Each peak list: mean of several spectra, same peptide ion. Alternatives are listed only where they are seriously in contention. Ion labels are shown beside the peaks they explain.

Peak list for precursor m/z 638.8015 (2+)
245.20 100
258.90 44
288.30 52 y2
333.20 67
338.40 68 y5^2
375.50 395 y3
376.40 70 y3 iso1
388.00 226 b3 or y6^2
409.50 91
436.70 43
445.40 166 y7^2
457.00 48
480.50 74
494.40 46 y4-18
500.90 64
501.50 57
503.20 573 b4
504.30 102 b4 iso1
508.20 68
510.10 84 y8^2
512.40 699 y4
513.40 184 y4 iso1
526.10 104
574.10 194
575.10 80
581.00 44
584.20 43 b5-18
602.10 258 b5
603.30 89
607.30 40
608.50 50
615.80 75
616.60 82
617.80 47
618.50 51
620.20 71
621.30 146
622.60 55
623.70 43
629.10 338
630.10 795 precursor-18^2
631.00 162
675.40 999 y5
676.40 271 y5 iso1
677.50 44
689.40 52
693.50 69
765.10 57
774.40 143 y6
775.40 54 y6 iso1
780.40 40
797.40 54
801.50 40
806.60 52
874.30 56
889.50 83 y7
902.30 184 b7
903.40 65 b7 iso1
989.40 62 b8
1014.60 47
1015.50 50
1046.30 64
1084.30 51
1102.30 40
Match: Q(-17.03)FEDVYHSLR (99%)
Share of listed intensity explained: 65%
Bond coverage: 7 of 9
From protein: Arylacetamide deacetylase (Aadac, Q9QZH8)
Protein positions: 155-164
Organism: Rattus norvegicus
Stretches of unproven order: Q1-F2, L9-R10

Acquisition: Origin (species): Rattus norvegicus. Fragmentation method: CID. Fragment m/z values are accurate only to about 0.5.